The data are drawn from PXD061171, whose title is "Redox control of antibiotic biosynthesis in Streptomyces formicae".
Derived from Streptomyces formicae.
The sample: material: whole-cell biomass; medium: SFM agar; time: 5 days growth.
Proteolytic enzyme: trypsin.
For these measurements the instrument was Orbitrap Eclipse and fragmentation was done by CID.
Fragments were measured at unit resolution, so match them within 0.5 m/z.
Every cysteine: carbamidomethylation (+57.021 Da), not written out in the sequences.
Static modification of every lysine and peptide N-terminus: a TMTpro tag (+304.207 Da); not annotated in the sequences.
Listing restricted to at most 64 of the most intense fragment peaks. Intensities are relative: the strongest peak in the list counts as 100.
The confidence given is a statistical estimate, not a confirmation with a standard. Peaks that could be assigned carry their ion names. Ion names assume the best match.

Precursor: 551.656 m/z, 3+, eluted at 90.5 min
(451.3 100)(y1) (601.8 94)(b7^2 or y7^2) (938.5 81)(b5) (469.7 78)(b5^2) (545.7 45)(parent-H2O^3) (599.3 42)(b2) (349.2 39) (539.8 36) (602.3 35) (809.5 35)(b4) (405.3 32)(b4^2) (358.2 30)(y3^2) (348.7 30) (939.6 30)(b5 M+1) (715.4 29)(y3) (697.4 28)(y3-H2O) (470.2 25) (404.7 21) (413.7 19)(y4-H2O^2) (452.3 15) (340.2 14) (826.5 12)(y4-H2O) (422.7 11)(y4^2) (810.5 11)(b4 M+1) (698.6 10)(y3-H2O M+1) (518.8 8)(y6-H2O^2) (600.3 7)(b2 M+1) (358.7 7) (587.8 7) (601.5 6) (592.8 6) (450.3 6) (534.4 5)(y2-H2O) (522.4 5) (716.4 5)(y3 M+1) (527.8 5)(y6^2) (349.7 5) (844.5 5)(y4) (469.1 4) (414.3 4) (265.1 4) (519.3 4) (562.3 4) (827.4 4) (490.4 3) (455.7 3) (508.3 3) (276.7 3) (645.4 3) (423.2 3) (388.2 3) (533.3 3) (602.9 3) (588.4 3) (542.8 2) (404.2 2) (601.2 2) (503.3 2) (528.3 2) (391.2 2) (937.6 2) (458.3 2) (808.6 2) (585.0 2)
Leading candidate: FFPLEYTK, near certain, 99%
Modified residues: only the fixed ones; Monoisotopic mass: 1651.9471 Da; Explained intensity: 69%; Precursor neutral mass: 1651.946 Da; Order not shown by the fragments: F1-F2, P3-L4, Y6-T7